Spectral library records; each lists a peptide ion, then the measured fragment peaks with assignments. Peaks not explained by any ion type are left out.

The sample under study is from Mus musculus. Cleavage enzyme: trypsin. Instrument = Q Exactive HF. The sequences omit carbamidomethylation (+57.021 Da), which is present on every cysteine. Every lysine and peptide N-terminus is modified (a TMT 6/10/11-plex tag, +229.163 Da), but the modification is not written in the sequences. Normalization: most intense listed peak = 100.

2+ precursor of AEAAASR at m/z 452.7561
158.092	23	y1-NH3+
175.119	66	y1+
230.170	100	intact tag
245.124	10	y2-NH3+
272.124	6	internal EAA
273.212	14	a1+
301.208	12	b1+
316.161	5	y3-NH3+
404.225	5	y4+
430.250	13	b2+
475.262	8	y5+
501.286	16	b3+
572.323	19	b4+
643.361	10	b5+
Estimated probability: 0.99

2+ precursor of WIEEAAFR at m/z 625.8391
120.081	35	imm. F
158.093	13	y1-NH3+
159.092	16	imm. W
175.119	40	y1+
230.170	100	intact tag
305.161	10	y2-NH3+
312.119	4	internal EEA-H2O
322.187	4	y2+
330.130	4	internal EEA
372.176	3	internal IEE
376.198	4	y3-NH3+
388.254	8	a1+
416.249	17	b1+
464.261	13	y4+
529.334	10	b2+
593.304	8	y5+
658.376	17	b3+
722.343	3	y6+
759.425	5	a4+
787.419	23	b4+
835.429	6	y7+
858.456	14	b5+
929.492	6	b6+
Estimated probability: 0.99